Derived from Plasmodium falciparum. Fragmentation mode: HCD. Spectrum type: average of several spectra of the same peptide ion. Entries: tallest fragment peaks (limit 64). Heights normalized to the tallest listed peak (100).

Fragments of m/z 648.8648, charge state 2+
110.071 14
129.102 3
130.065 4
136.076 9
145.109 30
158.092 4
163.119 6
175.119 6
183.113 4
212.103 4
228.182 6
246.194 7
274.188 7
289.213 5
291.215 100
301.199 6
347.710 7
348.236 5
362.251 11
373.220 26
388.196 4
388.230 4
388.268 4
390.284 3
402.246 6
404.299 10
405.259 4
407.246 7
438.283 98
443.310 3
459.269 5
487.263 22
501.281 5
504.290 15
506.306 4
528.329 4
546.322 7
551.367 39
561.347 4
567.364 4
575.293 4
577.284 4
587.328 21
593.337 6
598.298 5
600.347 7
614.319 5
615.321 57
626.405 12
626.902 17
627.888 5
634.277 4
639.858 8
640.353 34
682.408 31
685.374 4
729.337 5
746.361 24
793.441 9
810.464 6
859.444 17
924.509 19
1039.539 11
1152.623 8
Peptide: (itraq4)-LDNQMIFK(itraq4) [firm]
PTMs: an iTRAQ 4-plex tag on the N-terminus and an iTRAQ 4-plex tag on K8
Elemental formula: C53[13C]6H97N13[15N]2O15S
Monoisotopic mass: 1295.7151 Da
Matched intensity: 68%
Cleavages seen: 7 of 7
Order not shown by the fragments: none
Peak assignments: 145.109 -> tag ion; 274.188 -> y1-NH3; 291.215 -> y1; 373.220 -> b2; 438.283 -> y2; 459.269 -> a3; 487.263 -> b3; 551.367 -> y3; 587.328 -> a4; 598.298 -> b4-NH3; 615.321 -> b4; 639.858 -> p-H2O 2+; 640.353 -> p-NH3 2+; 682.408 -> y4; 729.337 -> b5-NH3; 746.361 -> b5; 793.441 -> y5-NH3; 810.464 -> y5; 859.444 -> b6; 924.509 -> y6; 1039.539 -> y7